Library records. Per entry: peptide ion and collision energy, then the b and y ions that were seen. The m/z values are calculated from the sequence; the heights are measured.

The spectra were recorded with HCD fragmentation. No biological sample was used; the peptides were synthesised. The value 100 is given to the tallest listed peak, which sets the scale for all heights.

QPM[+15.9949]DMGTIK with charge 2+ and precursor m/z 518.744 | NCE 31
	147.113	100 = y1
	260.197	34 = y2
	361.245	13 = y3
	406.188	19 = y7++
	418.266	82 = y4
	454.714	27 = y8++
	549.307	50 = y5
	664.333	61 = y6
	811.369	32 = y7

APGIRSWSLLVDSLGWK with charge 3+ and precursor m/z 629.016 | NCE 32
	147.113	10 = y1
	169.097	8 = b2
	226.119	2 = b3
	333.192	11 = y2
	339.203	1 = b4
	390.214	22 = y3
	402.716	3 = y7++
	428.227	8 = b8++
	459.258	3 = y8++
	484.769	16 = b9++
	495.304	2 = b5
	503.298	8 = y4
	541.311	8 = b10++
	582.336	1 = b6
	590.330	29 = y5
	648.359	1 = b12++
	705.357	81 = y6
	768.415	6 = b7
	773.922	2 = y13++
	804.425	100 = y7
	830.464	3 = y14++
	855.447	28 = b8
	858.975	41 = y15++
	907.502	14 = y16++
	917.509	43 = y8
	968.531	54 = b9
	1030.593	6 = y9
	1081.615	17 = b10
	1117.625	3 = y10
	1295.711	1 = b12

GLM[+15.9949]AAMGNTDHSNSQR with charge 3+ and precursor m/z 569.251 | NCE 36
	171.113	31 = b2
	175.119	24 = y1
	318.148	35 = b3
	364.675	37 = y6++
	390.210	11 = y3
	460.222	6 = b5
	472.713	21 = y8++
	504.252	29 = y4
	529.734	19 = y9++
	558.234	95 = b11++
	558.245	95 = y10++
	591.284	83 = y5
	623.765	77 = y11++
	659.284	52 = y12++
	694.802	40 = y13++
	728.343	100 = y6
	768.320	7 = y14++
	843.370	46 = y7
	944.418	37 = y8
	1058.461	7 = y9
	1115.461	49 = b11
	1115.482	49 = y10
	1246.523	10 = y11

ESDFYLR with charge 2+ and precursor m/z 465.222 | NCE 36
	175.119	70 = y1
	217.082	1 = b2
	288.203	67 = y2
	299.671	1 = y4++
	332.109	1 = b3
	451.266	100 = y3
	598.335	57 = y4
	713.362	27 = y5
	800.394	12 = y6

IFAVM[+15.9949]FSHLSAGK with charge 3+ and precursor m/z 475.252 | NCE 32
	147.113	56 = y1
	204.134	27 = y2
	261.160	32 = b2
	275.171	14 = y3
	362.203	23 = y4
	475.287	100 = y5
	497.245	46 = y9++
	546.779	32 = y10++
	582.298	43 = y11++
	612.346	21 = y6
	655.832	22 = y12++
	699.378	24 = y7
	846.447	31 = y8
	993.482	14 = y9

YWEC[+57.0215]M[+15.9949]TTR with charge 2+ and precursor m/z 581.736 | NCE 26
	175.119	3 = y1
	276.167	3 = y2
	342.644	1 = y5++
	350.150	38 = b2
	377.214	4 = y3
	407.165	1 = y6++
	479.193	5 = b3
	500.205	22 = y7++
	524.250	5 = y4
	639.223	1 = b4
	684.280	28 = y5
	786.259	1 = b5
	813.323	100 = y6
	887.306	1 = b6
	999.402	13 = y7

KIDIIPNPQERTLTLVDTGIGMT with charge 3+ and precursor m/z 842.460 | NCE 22
	120.066	10 = y1
	242.186	21 = b2
	357.213	20 = b3
	470.297	28 = b4
	583.381	100 = b5
	703.394	7 = b12++
	759.936	13 = b13++
	810.459	16 = b14++
	867.001	38 = b15++
	916.536	48 = b16++
	971.999	46 = y18++
	974.049	21 = b17++
	1024.573	17 = b18++
	1028.541	14 = y19++
	1053.084	30 = b19++
	1109.626	64 = b20++
	1138.136	29 = b21++
	1142.596	9 = y21++
	1203.657	8 = b22++

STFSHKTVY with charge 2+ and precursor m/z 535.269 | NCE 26
	182.081	40 = y1
	189.087	33 = b2
	281.150	21 = y2
	324.179	2 = y5++
	336.155	3 = b3
	367.695	5 = y6++
	382.197	2 = y3
	395.198	12 = b7++
	423.187	4 = b4
	441.229	78 = y7++
	444.732	100 = b8++
	491.753	20 = y8++
	510.292	16 = y4
	560.246	7 = b5
	647.351	23 = y5
	688.341	16 = b6
	734.383	37 = y6
	789.389	26 = b7
	881.452	40 = y7
	888.457	20 = b8

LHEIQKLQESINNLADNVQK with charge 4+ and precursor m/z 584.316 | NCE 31
	147.113	9 = y1
	251.150	19 = b2
	275.171	11 = y2
	337.677	3 = y6++
	374.240	4 = y3
	380.193	9 = b3
	394.219	3 = y7++
	402.887	2 = b10+++
	431.761	1 = b7++
	478.596	2 = b12+++
	488.283	12 = y4
	493.277	5 = b4
	495.790	2 = b8++
	516.611	7 = b13+++
	554.305	3 = b14+++
	560.311	8 = b9++
	603.310	42 = y5
	603.828	21 = b10++
	608.320	1 = y11++
	616.327	3 = b16+++
	621.336	12 = b5
	652.357	5 = y17+++
	660.370	13 = b11++
	674.347	100 = y6
	717.391	28 = b12++
	774.412	42 = b13++
	787.431	7 = y7
	830.954	2 = b14++
	862.515	2 = b7
	901.474	3 = y8
	990.573	2 = b8
	1119.616	1 = b9

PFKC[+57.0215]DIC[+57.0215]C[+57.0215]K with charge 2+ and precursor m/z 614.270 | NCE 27
	147.113	13 = y1
	245.128	39 = b2
	307.143	26 = y2
	373.223	16 = b3
	467.174	33 = y3
	492.209	74 = y7++
	533.254	9 = b4
	541.217	2 = b8++
	565.743	74 = y8++
	580.258	34 = y4
	648.281	24 = b5
	695.285	26 = y5
	761.365	18 = b6
	855.316	99 = y6
	921.396	11 = b7
	983.411	100 = y7
	1081.426	8 = b8
	1130.479	31 = y8

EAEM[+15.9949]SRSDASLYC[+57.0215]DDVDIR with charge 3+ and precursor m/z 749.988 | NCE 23
	175.119	7 = y1
	201.087	2 = b2
	288.203	22 = y2
	330.130	2 = b3
	403.230	9 = y3
	446.695	24 = y7++
	497.201	5 = b9++
	502.298	8 = y4
	528.227	59 = y8++
	540.717	21 = b10++
	584.769	12 = y9++
	597.259	24 = b11++
	617.325	16 = y5
	628.285	8 = y10++
	678.790	22 = b12++
	732.352	51 = y6
	758.806	6 = b13++
	873.833	2 = b15++
	886.399	6 = y15++
	892.383	100 = y7
	922.357	2 = b8
	923.367	4 = b16++
	959.917	2 = y16++
	980.880	5 = b17++
	993.394	8 = b9
	1024.438	7 = y17++
	1055.446	71 = y8
	1080.426	18 = b10
	1168.530	6 = y9
	1193.510	31 = b11
	1255.562	4 = y10
	1356.574	5 = b12

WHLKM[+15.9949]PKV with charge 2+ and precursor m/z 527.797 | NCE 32
	118.086	6 = y1
	246.181	24 = y2
	324.146	100 = b2
	343.234	45 = y3
	434.757	67 = y7++
	437.230	13 = b3
	469.257	11 = b7++
	490.269	19 = y4
	565.325	9 = b4
	618.364	23 = y5
	731.448	62 = y6
	868.507	14 = y7

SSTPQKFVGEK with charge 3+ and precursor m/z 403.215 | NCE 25
	147.113	7 = y1
	175.071	11 = b2
	216.626	1 = y4++
	276.119	1 = b3
	276.155	1 = y2
	290.160	1 = y5++
	315.166	1 = b6++
	333.177	14 = y3
	354.208	4 = y6++
	418.237	3 = y7++
	432.245	9 = y4
	466.764	100 = y8++
	501.230	1 = b5
	517.287	48 = y9++
	560.803	13 = y10++
	579.314	9 = y5
	629.325	1 = b6
	707.409	9 = y6
	776.394	2 = b7
	835.467	5 = y7
	932.520	5 = y8

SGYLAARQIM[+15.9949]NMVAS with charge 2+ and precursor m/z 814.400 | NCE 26
	177.087	3 = y2
	276.155	2 = y3
	308.124	8 = b3
	421.208	4 = b4
	492.245	3 = b5
	554.284	15 = b10++
	611.306	100 = b11++
	676.826	77 = b12++
	719.383	3 = b7
	726.360	10 = b13++
	761.879	5 = b14++
	847.442	4 = b8
	960.526	11 = b9
	1107.562	8 = b10
	1221.604	7 = b11
	1352.645	9 = b12
	1451.713	3 = b13